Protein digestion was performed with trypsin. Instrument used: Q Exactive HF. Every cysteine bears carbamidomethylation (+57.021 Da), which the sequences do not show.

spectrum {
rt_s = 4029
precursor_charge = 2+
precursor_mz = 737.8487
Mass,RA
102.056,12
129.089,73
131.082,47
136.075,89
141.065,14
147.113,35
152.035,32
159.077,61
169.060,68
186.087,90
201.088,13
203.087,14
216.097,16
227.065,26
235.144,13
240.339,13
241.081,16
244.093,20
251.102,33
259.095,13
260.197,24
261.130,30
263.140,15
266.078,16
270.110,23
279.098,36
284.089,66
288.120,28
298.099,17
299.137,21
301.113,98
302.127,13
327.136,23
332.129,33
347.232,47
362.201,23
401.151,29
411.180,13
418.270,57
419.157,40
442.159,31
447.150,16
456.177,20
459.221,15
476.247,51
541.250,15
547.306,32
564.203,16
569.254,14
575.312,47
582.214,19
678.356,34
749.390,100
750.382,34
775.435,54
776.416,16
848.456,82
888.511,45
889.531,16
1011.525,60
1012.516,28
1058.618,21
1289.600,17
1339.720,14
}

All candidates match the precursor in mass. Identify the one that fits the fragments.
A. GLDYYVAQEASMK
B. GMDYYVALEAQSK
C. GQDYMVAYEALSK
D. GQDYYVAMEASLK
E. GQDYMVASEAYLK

Answer D: GQDYYVAMEASLK. Matches (b and y ions) = 1 for A, 2 for B, 8 for C, 12 for D and 6 for E.

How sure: 99%
What each peak is:
immonium E: 102.056
immonium Y: 136.075
y1: 147.113
b2-NH3: 169.060
b2: 186.087
int EA: 201.088
int AM: 203.087
int QD-CO: 216.097
int YV-CO: 235.144
int QD: 244.093
int DY-CO: 251.102
y2: 260.197
int YV: 263.140
int DY: 279.098
b3-NH3: 284.089
int YY-CO: 299.137
b3: 301.113
int YY: 327.136
int AME: 332.129
y3: 347.232
y4: 418.270
int DYY: 442.159
b4-NH3: 447.150
y5: 547.306
y6: 678.356
y7: 749.390
y8: 848.456
y9: 1011.525
y11: 1289.600
Probable co-eluting peptide: SAEEGLISIVNTNK [z=2] - b2 159.077, b3 288.120, y4 476.247, y5 575.312, y7 775.435, y8 888.511, y10 1058.618